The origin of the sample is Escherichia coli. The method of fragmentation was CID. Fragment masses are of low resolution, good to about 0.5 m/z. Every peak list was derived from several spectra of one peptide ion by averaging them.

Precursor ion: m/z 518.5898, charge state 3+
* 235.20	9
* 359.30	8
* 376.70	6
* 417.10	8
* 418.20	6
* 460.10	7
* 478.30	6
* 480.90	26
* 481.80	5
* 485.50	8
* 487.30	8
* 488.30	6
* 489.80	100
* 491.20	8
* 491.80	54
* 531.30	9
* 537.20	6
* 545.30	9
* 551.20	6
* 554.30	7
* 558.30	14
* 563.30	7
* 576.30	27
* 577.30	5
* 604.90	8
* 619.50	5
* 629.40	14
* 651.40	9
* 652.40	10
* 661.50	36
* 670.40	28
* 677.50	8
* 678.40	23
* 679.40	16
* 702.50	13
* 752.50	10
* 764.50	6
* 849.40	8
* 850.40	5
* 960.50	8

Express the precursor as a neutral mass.
1552.748 Da; that is (m/z − 1.00728) times 3.

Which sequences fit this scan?
LTLTM(+15.99)PETM(+15.99)SIER, probability 0.99

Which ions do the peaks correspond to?
y3 +IER 417.10, y5 +M(+15.99)S 651.40, y6 +T 752.50, y6 2+ 376.70, y8 2+ +PE 489.80, y9 2+ +M(+15.99) 563.30, y11 2+ +LT 670.40, b5 576.30, y4-NH3 487.30, y8-H2O 960.50, y8-H2O 2+ 480.90, y9-H2O 2+ 554.30, y10-H2O 2+ 604.90, y11-H2O 2+ 661.50, b5-H2O 558.30, b5 13C 577.30

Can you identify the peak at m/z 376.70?
m/z 376.70 is labelled y6 2+, which refers to the last 6 residues (TMSIER), charge 2+.

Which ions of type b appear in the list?
b5.

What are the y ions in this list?
y3, y5, y6, y8, y9 and y11.

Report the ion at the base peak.
You are looking at y8 2+ at m/z 489.80, which corresponds to the last 8 residues (PETMSIER), charge 2+.